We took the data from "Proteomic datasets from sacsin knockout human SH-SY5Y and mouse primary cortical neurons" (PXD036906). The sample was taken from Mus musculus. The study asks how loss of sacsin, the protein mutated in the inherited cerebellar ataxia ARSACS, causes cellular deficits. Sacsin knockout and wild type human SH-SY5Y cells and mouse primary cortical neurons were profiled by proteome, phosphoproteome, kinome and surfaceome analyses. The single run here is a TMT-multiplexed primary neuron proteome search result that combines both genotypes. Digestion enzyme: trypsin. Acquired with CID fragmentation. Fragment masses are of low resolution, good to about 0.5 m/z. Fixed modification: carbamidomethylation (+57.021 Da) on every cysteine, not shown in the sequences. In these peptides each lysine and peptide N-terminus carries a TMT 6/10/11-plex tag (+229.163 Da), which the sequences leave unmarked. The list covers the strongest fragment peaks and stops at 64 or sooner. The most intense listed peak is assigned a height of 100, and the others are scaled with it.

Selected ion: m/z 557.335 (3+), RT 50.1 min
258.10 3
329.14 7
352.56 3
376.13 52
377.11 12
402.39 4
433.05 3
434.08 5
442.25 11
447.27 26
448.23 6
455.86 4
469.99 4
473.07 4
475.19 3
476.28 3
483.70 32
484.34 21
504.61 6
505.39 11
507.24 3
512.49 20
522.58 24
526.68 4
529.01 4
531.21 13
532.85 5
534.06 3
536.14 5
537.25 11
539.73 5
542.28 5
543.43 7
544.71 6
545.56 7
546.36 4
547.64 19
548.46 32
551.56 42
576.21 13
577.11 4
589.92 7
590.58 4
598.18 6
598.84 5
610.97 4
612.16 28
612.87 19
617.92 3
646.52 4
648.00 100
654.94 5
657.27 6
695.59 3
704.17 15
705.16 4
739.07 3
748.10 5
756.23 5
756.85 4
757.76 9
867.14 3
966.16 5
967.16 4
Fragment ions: 376.13: y1 +K, 447.27: y2 +A, 576.21: y3 +E, 704.17: y5 +GA, 507.24: y8²⁺ +PLV, 657.27: b4, 483.70: b7²⁺ +PLV, 512.49: b8²⁺ +G, 547.64: b9²⁺ +A, 648.00: b11²⁺ +EA, 551.56: precursor-H2O³⁺, 377.11: y1 iso1, 448.23: y2 iso1, 577.11: y3 iso1, 705.16: y5 iso1
Suggested sequence: EAVQPLVGAEAK
How sure: 0.99
Chemical formula: C69[13C]8H130N16[15N]2O22 | Intensity explained: 50% | Source protein: Solute carrier family 38 member 10 (Slc38a10, Q5I012) | Position in protein: 907-918 | Species: Mus musculus | Measured neutral mass: 1668.983 Da